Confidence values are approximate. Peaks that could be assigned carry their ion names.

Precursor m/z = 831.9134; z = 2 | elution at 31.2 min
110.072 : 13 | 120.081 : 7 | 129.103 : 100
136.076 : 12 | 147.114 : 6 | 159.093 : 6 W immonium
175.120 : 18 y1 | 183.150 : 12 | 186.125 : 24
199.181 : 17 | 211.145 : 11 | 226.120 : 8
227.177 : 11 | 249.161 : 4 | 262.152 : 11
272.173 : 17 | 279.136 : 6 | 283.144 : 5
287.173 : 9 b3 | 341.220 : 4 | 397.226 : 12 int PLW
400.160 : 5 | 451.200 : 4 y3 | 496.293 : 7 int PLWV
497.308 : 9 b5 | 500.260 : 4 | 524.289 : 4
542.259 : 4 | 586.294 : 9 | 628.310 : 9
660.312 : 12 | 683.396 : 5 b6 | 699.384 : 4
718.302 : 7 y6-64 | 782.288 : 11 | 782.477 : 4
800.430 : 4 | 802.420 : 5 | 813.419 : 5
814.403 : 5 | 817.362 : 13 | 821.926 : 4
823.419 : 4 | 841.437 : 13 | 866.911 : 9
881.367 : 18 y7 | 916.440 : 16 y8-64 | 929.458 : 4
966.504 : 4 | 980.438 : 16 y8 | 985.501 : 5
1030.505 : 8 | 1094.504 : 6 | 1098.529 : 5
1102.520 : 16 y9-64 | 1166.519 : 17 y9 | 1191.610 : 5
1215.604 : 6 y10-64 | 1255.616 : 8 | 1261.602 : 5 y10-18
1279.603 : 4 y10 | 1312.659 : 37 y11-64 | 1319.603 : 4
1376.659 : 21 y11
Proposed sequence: TGKPLWVVSEDM[Oxidation]ER
Estimated probability: 0.99
Mods: oxidation on M12; Formula: C72H115N19O24S; Monoisotopic mass: 1661.8083 Da; Mass error: +2.4 ppm; Explained intensity: 34%; Bond coverage: 7 of 13; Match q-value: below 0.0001; Precursor neutral mass: 1661.812 Da
Probable co-eluting peptide: LINPQTM[Oxidation]M[Oxidation]LGQEPR, 2+, precursor 830.41. Ions: b2 227.177, y2 272.173, b3 341.220, y5 586.294, y6 699.384, y9 1094.504

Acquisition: Peptides were generated by digestion with trypsin. The method of fragmentation was HCD.